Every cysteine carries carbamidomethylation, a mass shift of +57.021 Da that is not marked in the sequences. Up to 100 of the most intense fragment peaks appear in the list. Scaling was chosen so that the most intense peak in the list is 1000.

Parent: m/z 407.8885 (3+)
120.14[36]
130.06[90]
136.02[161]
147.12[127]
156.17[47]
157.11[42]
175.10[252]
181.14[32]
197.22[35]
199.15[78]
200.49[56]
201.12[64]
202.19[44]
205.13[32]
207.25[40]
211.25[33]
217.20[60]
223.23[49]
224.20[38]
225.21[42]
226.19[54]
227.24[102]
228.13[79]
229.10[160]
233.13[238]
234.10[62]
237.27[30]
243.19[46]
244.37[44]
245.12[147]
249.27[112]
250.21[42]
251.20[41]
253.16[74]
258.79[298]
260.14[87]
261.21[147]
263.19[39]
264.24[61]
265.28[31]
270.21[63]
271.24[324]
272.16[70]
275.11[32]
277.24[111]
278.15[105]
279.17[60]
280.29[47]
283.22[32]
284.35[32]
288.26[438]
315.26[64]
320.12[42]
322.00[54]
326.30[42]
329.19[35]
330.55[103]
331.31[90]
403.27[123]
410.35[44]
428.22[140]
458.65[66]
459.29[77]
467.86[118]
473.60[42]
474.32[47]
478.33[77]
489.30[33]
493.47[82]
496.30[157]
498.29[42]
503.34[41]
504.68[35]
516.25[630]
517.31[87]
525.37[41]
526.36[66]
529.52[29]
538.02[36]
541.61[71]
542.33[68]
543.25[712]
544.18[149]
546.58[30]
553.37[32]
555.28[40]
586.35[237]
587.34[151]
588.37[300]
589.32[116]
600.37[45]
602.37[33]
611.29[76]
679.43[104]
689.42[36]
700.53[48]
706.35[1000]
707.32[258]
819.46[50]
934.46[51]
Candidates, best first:
  KGELDYLDLR: weak, 50%
  KGELDYIDLR: weak, 50%
I/L variants: identical fragment masses.
Matched peaks, assuming the first:
m/z 175.10: y1+
m/z 288.26: y2+
m/z 403.27: y3+
m/z 516.25: y4+
m/z 258.79: y4++
m/z 679.43: y5+
m/z 428.22: b4+
m/z 543.25: b5+
m/z 706.35: b6+
m/z 819.46: b7+
m/z 934.46: b8+
m/z 467.86: b8++
m/z 270.21: y2-H2O+
m/z 498.29: y4-H2O+
m/z 136.02: immonium Y
m/z 517.31: y4+ iso1
m/z 544.18: b5+ iso1
m/z 707.32: b6+ iso1

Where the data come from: Recorded for this sample: organism: Bdellovibrio bacteriovorus; material: cells; extract: sucrose gradient top fraction (soluble cytosolic proteins); method: LTQ Orbitrap Velos, CID, 120 min stepped gradient. Cleavage enzyme: trypsin. The method of fragmentation was CID. The fragment scans are low resolution (about ±0.5 m/z).